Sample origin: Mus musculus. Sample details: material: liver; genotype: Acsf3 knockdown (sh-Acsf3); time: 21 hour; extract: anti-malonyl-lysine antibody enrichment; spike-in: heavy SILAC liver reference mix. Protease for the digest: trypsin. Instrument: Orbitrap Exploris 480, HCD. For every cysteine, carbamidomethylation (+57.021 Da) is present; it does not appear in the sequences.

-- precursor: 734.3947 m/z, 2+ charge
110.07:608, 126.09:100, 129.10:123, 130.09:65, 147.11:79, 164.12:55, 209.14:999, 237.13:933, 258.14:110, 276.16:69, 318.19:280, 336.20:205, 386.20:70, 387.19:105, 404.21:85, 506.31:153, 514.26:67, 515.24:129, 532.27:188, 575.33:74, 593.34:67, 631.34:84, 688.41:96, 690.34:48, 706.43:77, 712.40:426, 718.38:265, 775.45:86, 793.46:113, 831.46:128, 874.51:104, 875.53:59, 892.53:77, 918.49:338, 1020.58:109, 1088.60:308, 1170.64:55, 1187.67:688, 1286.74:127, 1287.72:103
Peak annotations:
mz,ion
147.11,y(1)
276.16,y(2)
404.21,y(3)
532.27,y(4)
631.34,y(5)
718.38,y(6)
831.46,y(7)
918.49,y(8)
237.13,b(2)
336.20,b(3)
129.10,y(1)-H2O
130.09,y(1)-NH3
258.14,y(2)-H2O
386.20,y(3)-H2O
387.19,y(3)-NH3
514.26,y(4)-H2O
515.24,y(4)-NH3
318.19,b(3)-H2O
209.14,a(2)
110.07,imm H
Candidate: HVVK[Malonyl]SISVQQEK (99%)
Formula: C63H106N18O22; Theoretical neutral mass: 1466.7729 Da; Explained intensity: 63%; Species: Mus musculus; Observed mass: 1466.775 Da; Residues whose order the peaks leave open: H1-V2